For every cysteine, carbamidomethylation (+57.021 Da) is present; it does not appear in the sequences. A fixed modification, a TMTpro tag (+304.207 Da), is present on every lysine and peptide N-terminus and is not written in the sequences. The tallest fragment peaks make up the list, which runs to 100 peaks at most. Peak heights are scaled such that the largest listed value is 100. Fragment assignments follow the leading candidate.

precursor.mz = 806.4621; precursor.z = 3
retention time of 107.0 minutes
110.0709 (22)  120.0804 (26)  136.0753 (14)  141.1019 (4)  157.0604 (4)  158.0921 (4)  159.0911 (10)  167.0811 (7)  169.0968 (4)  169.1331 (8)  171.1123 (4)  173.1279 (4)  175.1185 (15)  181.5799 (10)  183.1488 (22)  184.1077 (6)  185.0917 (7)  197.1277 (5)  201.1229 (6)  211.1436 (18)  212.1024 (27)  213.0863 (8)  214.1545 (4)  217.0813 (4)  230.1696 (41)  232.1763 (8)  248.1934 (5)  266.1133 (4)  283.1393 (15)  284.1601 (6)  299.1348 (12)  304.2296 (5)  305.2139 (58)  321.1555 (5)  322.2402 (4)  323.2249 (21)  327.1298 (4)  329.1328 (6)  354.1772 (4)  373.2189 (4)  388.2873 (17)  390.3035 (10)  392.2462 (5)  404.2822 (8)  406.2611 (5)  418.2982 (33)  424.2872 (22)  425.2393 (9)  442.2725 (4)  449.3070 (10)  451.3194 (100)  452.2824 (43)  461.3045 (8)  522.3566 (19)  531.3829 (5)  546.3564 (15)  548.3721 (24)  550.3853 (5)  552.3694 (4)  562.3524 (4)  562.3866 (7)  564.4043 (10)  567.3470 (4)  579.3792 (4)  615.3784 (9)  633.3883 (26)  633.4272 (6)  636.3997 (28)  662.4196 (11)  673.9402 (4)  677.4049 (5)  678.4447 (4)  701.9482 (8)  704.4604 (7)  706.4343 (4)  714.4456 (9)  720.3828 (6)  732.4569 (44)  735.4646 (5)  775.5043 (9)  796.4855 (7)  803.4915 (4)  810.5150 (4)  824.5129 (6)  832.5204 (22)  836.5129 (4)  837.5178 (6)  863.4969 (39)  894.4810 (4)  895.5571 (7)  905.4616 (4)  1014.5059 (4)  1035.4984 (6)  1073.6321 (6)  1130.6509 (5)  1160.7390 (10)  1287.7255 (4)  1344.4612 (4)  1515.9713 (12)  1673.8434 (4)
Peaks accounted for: y1 at 451.3194, y2 at 522.3566, y3 at 636.3997, y4 at 735.4646, y5 at 832.5204, y8 at 1130.6509, b1 at 418.2982, b2 at 546.3564, b3 at 633.3883, b4 at 732.4569, b5 at 863.4969, b7 at 1073.6321, b9 at 1287.7255, b3-H2O at 615.3784, b4-H2O at 714.4456, a1 at 390.3035, a4 at 704.4604, internal-SPV at 284.1601, internal-PNS at 299.1348, internal-DPN at 327.1298, internal-PLVD at 425.2393, intact tag at 305.2139
Candidate sequences:
1) LQSVMPLVDPNSPVNAK	almost certain
Mods: only the fixed ones | Monoisotopic mass: 2416.3645 Da | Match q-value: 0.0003 | Protein: Protein furry homolog (Fry, E9Q8I9) | Taxon: Mus musculus | Measured neutral mass: 2416.364 Da

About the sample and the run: The biological source of the sample is Mus musculus. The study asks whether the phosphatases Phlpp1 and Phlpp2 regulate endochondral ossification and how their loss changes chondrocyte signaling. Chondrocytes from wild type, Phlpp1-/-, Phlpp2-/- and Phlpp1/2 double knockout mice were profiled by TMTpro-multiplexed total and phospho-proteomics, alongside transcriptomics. Digestion was done with trypsin. Source instrument: Orbitrap Fusion Lumos.